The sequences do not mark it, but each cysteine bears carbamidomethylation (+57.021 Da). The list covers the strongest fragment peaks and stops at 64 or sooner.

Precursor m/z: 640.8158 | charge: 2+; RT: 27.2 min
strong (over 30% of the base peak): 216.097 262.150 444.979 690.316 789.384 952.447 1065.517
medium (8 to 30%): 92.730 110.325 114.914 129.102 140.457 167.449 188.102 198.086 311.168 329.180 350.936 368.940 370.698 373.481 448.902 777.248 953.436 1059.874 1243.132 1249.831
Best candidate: NTLYVANAGDSR [90%]
Chemical formula: C53H85N17O20
Matched intensity: 64%
Bond coverage: 5 of 11
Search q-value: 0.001
Precursor neutral mass: 1279.617 Da
Explained peaks: 262.150 (y_2) | 690.316 (y_7) | 789.384 (y_8) | 952.447 (y_9) | 1065.517 (y_10) | 216.097 (b_2) | 329.180 (b_3) | 198.086 (b_2-H2O) | 311.168 (b_3-H2O) | 188.102 (a_2)

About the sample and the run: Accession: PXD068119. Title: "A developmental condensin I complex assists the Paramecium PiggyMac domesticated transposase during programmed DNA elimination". The sample analysed here came from Paramecium tetraurelia. The peptides come from proteins digested with trypsin. Measured on timsTOF Pro 2.